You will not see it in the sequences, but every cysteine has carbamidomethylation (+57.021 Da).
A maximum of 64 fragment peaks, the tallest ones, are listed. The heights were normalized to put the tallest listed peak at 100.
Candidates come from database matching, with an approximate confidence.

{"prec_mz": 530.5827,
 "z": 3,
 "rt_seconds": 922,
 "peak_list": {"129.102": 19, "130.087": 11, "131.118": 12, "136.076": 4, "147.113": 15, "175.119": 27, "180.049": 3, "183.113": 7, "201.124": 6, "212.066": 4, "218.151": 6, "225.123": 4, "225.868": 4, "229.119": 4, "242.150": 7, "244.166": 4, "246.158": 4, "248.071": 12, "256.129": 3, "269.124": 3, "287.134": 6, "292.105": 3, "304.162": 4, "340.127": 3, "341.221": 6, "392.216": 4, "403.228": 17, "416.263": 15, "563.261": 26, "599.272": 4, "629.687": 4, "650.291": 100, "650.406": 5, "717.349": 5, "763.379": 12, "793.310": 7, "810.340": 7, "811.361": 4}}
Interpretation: LQNNENNISCVER
P(correct): 99%
Next best: none
Modifications: only the fixed ones; Monoisotopic mass: 1588.7264 Da; Precursor error: -0.1 ppm; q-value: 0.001; Neutral mass: 1588.726 Da
Peaks accounted for:
mz,ion
175.119,y1
304.162,y2
403.228,y3
563.261,y4
650.291,y5
763.379,y6
242.150,b2
599.272,b5
287.134,y2-NH3
225.123,b2-NH3
810.340,b7-NH3
183.113,internal IS-H2O
201.124,internal IS
229.119,internal VE
248.071,internal SC

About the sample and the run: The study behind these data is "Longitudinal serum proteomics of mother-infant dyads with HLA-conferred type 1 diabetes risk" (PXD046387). Species sampled: Homo sapiens. Sample details: material: serum; clinical group: HLA-conferred type 1 diabetes risk. The proteins underwent trypsin digestion. Spectra were acquired by HCD fragmentation; the instrument was Q Exactive HF.